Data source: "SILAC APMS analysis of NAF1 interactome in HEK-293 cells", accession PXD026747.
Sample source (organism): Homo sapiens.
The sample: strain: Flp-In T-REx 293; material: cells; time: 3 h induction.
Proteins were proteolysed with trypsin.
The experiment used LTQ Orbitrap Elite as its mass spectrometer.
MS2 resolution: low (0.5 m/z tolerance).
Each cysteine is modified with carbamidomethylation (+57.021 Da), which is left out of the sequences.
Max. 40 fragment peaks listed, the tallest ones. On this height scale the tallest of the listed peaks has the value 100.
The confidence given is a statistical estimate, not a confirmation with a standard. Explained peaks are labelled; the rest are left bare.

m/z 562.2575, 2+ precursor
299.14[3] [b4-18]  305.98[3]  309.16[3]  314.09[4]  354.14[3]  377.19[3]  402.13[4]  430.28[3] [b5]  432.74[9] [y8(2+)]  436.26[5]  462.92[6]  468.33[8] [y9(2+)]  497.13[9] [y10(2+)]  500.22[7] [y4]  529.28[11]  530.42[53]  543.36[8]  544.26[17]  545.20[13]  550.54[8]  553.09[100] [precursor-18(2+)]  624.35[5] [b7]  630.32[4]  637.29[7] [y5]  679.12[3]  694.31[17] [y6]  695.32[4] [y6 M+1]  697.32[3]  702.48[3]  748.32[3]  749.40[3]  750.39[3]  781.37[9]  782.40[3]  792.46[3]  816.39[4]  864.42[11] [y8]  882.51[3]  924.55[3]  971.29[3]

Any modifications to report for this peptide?
Affirmative: oxidation on M9 and a heavy SILAC label on R11.

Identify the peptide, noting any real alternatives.
MGAGLGHGM[+15.9949]DR[+6.0201], 0.99